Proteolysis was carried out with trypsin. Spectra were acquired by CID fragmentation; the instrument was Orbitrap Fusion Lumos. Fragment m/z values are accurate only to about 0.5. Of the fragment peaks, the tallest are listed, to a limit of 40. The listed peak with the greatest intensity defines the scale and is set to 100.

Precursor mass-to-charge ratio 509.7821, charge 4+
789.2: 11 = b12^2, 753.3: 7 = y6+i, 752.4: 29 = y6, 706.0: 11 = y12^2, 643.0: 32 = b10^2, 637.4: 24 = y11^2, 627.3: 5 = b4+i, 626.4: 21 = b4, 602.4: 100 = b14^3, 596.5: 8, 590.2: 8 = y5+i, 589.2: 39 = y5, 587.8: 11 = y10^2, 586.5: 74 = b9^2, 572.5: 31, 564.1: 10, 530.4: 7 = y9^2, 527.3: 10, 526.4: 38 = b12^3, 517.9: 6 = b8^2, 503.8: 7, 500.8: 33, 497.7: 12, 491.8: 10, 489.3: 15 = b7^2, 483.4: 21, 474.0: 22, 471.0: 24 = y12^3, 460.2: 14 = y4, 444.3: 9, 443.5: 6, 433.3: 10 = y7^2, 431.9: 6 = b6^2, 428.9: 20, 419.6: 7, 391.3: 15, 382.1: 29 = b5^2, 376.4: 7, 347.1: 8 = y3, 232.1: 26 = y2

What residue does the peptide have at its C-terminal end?
Arginine, R.

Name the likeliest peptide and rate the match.
[TMT6plex]-IALVHVDGHLYELDGR
Confidence: 0.99
Lower-ranked matches: none found

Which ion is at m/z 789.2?
The peak at m/z 789.2 comes from b12^2, that is, the first 12 residues (IALVHVDGHLYE), charge 2+.

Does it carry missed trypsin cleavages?
It has none.

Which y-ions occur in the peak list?
y2, y3, y4, y5, y6, y7, y9, y10, y11 and y12.

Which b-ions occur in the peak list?
b4, b5, b6, b7, b8, b9, b10, b12 and b14.